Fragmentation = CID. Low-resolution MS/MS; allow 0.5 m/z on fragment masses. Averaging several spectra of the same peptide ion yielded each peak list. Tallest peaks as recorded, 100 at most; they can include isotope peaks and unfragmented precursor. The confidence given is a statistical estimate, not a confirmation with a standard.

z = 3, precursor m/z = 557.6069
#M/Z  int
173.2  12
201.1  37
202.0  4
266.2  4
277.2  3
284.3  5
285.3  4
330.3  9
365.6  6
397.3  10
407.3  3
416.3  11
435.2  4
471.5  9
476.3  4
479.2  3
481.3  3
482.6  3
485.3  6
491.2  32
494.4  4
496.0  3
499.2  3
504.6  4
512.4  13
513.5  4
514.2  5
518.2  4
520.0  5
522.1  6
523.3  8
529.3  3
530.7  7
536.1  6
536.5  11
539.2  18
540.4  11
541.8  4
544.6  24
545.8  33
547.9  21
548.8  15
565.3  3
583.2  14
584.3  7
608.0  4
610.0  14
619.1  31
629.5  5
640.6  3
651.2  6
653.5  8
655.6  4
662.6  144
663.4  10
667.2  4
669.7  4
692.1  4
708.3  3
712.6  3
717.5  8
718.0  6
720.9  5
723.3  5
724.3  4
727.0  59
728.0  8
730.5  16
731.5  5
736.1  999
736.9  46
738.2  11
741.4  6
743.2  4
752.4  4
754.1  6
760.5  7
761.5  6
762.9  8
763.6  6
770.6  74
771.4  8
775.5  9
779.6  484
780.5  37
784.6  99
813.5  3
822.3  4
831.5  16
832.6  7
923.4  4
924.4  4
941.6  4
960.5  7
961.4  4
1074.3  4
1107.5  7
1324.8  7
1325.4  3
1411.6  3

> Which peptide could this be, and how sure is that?
1) ISFSEFETFADIHK | 99%

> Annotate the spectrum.
619.1: y10(2+)
662.6: y11(2+)
736.1: y12(2+)
491.2: y12(3+)
779.6: y13(2+)
201.1: b2
727.0: y12-18(2+)
770.6: y13-18(2+)